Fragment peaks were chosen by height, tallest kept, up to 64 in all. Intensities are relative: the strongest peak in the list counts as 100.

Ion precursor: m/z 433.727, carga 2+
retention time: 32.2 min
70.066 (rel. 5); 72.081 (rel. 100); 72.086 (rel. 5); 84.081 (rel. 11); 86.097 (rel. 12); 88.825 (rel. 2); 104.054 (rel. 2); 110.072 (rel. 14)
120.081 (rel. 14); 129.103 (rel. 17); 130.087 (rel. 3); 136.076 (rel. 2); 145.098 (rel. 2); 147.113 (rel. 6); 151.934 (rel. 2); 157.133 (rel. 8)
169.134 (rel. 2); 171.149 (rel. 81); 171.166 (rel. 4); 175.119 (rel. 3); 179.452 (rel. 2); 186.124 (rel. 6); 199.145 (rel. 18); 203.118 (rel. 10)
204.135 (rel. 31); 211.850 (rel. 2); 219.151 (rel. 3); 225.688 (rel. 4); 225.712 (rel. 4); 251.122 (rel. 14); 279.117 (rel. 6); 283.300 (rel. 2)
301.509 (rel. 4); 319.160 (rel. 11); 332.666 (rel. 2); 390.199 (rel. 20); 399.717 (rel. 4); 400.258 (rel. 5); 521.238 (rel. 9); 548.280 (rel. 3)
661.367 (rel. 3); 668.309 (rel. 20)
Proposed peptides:
- VVFMADGK, confident, 99%
Modifications: none
Explained intensity: 77%
Cleavages seen: 6 of 7
Protein's organism: Streptomyces peucetius
Observed mass: 865.439 Da
Order taken from the database: none
Labelled peaks: 72.081: immonium V, 84.081: immonium K-NH3, 104.054: immonium M, 120.081: immonium F, 129.103: y1-H2O, 130.087: y1-NH3, 147.113: y1, 171.149: a2, 186.124: y2-H2O, 199.145: b2, 204.135: y2, 251.122: int(FM-CO), 279.117: int(FM), 319.160: y3, 390.199: y4, 521.238: y5, 668.309: y6

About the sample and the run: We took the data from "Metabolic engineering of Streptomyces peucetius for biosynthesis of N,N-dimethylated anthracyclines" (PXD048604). Origin (species): Streptomyces peucetius subsp. caesius. enzyme=trypsin. Instrument: Q Exactive HF, HCD.